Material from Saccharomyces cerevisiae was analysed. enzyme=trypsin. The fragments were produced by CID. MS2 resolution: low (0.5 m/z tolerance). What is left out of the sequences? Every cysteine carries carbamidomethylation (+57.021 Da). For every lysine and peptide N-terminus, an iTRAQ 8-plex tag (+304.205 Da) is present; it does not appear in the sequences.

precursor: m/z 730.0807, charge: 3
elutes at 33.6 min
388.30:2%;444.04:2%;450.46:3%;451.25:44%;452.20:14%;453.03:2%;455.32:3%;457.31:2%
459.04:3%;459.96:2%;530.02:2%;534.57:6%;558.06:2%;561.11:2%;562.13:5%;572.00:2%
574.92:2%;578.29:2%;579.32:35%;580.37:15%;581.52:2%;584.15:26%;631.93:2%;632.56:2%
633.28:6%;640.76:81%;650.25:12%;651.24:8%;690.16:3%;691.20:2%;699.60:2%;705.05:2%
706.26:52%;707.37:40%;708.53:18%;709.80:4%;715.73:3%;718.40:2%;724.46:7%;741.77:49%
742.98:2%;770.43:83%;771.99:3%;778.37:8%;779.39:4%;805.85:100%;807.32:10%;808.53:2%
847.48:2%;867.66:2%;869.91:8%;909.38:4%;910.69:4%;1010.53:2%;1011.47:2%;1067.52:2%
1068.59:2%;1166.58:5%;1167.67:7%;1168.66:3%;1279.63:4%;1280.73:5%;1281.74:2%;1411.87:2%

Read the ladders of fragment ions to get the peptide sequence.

Precursor m/z 730.0807, charge 3+, neutral mass 2187.220 Da.

y ladder, starting at 19.018 for water plus a proton, read from the C-terminus:
y1 451.25: +432.23 = K(+304.21)
y2 579.32: +128.07 = Q
y3 650.25: +70.93 = A
y4 707.37: +57.12 = G
y5 778.37: +71.00 = A
y6 909.38: +131.01 = M
The gap from the last y ion to the whole peptide (MH+) is 1278.85, which corresponds to a gap of unknown composition

From a start of one proton (1.007), the b ions read from the N-terminal end:
b 847.48: +846.47 = a gap of unknown composition
b 1010.53: +163.05 = Y
b 1067.52: +56.99 = G
b 1166.58: +99.06 = V
b 1279.63: +113.05 = L/I

These steps get as far as {846.47}YGVLMAGAQK, leaving the gaps open. Read L as L or I.

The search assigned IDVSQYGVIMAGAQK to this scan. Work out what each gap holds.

- [+304.2054]-IDVSQ: calculated 846.475, observed 846.47
The whole peptide comes to 2187.218 Da, against 2187.220 measured.

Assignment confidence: 0.99
Fragment assignments:
| m/z | ion |
|---|---|
| 451.25 | y1+ |
| 452.20 | y1+ 13C |
| 455.32 | y6++ |
| 579.32 | y2+ |
| 580.37 | y2+ 13C |
| 584.15 | b8++ |
| 633.28 | y3-NH3+ |
| 640.76 | b9++ |
| 650.25 | y3+ |
| 706.26 | b10++ |
| 707.37 | y4+ |
| 708.53 | y4+ 13C |
| 741.77 | b11++ |
| 778.37 | y5+ |
| 779.39 | y5+ 13C |
| 805.85 | b13++ |
| 847.48 | b5+ |
| 869.91 | b14++ |
| 909.38 | y6+ |
| 1010.53 | b6+ |
| 1067.52 | b7+ |
| 1068.59 | b7+ 13C |
| 1166.58 | b8+ |
| 1279.63 | b9+ |